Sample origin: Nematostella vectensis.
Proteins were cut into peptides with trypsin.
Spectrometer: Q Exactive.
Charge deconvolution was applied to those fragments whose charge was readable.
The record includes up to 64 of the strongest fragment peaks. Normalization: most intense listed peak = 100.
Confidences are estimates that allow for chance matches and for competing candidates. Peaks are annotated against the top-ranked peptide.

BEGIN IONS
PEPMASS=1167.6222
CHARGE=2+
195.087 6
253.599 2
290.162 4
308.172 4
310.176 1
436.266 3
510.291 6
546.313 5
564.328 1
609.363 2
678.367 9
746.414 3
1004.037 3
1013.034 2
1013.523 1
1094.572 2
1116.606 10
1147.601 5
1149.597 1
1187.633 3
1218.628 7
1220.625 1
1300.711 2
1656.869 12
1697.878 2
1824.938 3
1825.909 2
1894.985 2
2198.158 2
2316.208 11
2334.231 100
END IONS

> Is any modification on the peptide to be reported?
Yes. Reportable: carbamidomethylation on C8.

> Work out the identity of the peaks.
195.087  b2+
290.162  b3-H2O+
308.172  b3+
310.176  y2+
436.266  b4+
510.291  y4+
546.313  b5-H2O+
564.328  b5+
609.363  y5+
678.367  b6+
746.414  y6+
1004.037  b19-H2O++
1013.034  b19++
1094.572  b20++
1116.606  y10+
1147.601  b10+
1187.633  y11+
1218.628  b11+
1300.711  y12+
1656.869  y15+
1824.938  b17+
1894.985  b18-NH3+
2334.231  parent+

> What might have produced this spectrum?
HGLKQNPC(+57.02)VLAPTTAHVSLYK
Estimated confidence: 0.99

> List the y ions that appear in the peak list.
y2, y4, y5, y6, y10, y11, y12 and y15.

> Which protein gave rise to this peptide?
Uncharacterized protein (NEMVEDRAFT_v1g208016, A7S7J3), residues 274 to 294; it is shared, with other genes numbering 3.

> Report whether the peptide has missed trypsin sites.
1 (after K4).